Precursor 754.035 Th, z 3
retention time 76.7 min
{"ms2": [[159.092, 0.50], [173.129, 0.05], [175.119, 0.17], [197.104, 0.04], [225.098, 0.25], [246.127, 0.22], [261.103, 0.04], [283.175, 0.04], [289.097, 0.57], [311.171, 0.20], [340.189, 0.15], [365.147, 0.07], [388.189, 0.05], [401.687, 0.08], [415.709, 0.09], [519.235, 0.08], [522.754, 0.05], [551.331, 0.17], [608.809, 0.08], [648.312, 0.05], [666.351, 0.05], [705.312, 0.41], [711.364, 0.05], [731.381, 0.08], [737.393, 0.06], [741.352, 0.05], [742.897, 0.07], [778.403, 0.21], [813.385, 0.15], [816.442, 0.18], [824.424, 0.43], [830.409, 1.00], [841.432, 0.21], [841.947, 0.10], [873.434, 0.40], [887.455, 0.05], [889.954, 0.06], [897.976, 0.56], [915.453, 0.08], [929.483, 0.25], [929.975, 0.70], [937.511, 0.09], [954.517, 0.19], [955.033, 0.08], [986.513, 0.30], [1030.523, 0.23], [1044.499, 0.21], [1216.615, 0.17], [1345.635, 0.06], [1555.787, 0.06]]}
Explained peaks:
* 159.092 = imm W
* 197.104 = a(2)+
* 225.098 = b(2)+
* 340.189 = internal-PLE
* 401.687 = b(6)++
* 415.709 = y(7)++
* 519.235 = b(4)+
* 522.754 = b(8)++
* 608.809 = y(10)++
* 705.312 = b(5)+
* 778.403 = y(13)++
* 813.385 = y(7)-NH3+
* 830.409 = y(7)+
* 887.455 = a(7)+
* 915.453 = b(7)+
* 929.483 = y(8)+
* 1030.523 = y(9)+
* 1044.499 = b(8)+
* 1216.615 = y(10)+
* 1345.635 = y(11)+
* 1555.787 = y(13)+
Ranking: {"HSFFWPLEWTVPSRDNNK": "99%"}
Modifications: none | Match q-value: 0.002 | Protein's organism: Mus musculus | Specificity: one end was not made by the enzyme

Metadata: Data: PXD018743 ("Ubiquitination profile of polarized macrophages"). Biological source: Mus musculus. Sample details: material: macrophages; treatment: lipopolysaccharide; extract: K-ε-GG ubiquitin remnant peptide enrichment. Digestion was done with trypsin. The fragmentation method was HCD, and the measurements were made on Q Exactive.